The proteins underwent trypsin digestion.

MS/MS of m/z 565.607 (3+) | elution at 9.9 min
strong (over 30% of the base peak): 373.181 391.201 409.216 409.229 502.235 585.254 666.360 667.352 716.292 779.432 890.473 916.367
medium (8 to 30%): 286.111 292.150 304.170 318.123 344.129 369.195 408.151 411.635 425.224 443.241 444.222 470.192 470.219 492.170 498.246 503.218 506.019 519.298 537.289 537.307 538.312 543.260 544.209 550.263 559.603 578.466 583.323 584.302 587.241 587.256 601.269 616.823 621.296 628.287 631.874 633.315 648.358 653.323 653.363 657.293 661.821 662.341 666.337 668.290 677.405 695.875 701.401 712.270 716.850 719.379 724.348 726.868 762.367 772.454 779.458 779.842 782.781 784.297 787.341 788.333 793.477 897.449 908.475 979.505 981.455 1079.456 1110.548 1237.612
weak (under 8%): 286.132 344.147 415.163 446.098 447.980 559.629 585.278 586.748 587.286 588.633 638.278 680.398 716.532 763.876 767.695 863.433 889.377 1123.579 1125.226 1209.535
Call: [Acetyl]-ADKPDM[Oxidation]AEIEKFDK, 90% or [Acetyl]-ADKP[Oxidation]DMAEIEKFDK, 5%
Modifications: acetylation on the N-terminus and oxidation on M6
Formula: C73H115N17O27S
Matched intensity: 25%
Measured neutral mass: 1693.799 Da
Order not shown by the fragments: A1-P4, D5-M6, F12-K14
Fragment annotation, assuming the first:
391.20  y_3-H2O
409.22  y_3
519.30  y_4-H2O
537.31  y_4
559.60  precursor-H2O 3+
621.30  y_10 2+
666.34  y_5
716.29  b_6
779.43  y_6
787.34  b_7
890.47  y_7-H2O
908.48  y_7
916.37  b_8
979.51  y_8